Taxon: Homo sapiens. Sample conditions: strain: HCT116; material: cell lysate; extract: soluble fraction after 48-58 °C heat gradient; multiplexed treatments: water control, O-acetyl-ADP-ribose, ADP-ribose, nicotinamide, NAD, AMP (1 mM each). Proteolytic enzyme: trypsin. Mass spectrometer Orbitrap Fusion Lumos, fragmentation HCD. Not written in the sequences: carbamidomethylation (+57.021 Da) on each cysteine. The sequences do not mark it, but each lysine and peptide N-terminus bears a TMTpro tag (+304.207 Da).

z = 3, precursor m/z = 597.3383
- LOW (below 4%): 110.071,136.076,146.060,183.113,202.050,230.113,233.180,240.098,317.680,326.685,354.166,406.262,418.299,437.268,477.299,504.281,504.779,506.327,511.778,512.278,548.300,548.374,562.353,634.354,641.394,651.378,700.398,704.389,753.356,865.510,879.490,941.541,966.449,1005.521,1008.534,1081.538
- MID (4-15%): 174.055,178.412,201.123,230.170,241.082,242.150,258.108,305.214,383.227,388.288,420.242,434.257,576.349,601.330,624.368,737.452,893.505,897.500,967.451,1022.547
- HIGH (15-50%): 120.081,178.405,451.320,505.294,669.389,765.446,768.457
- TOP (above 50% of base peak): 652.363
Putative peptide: EAFLQEVW(+31.99)K (very likely)
Modifications: dioxidation on W8
Calculated mass: 1788.9907 Da
Mass error: +1.3 ppm
Share of listed intensity explained: 73%
Backbone bonds with an ion: 8 of 8
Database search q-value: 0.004
Source protein: Valine--tRNA ligase (VARS1, P26640)
Observed mass: 1788.993 Da
What each peak is:
| m/z | ion |
|---|---|
| 120.081 | imm. F |
| 230.113 | internal QE-CO |
| 240.098 | internal QE-H2O |
| 242.150 | internal LQ |
| 258.108 | internal QE |
| 305.214 | tag ion |
| 326.685 | y2-NH3²⁺ |
| 406.262 | a1 |
| 434.257 | b1 |
| 451.320 | y1 |
| 477.299 | a2 |
| 504.281 | y5-H2O²⁺ |
| 505.294 | b2 |
| 624.368 | a3 |
| 634.354 | b3-H2O |
| 651.378 | y2-H2O |
| 652.363 | b3 |
| 669.389 | y2 |
| 737.452 | a4 |
| 765.446 | b4 |
| 768.457 | y3 |
| 865.510 | a5 |
| 879.490 | y4-H2O |
| 893.505 | b5 |
| 897.500 | y4 |
| 1005.521 | b6-NH3 |
| 1008.534 | y5-NH3 |
| 1022.547 | b6 |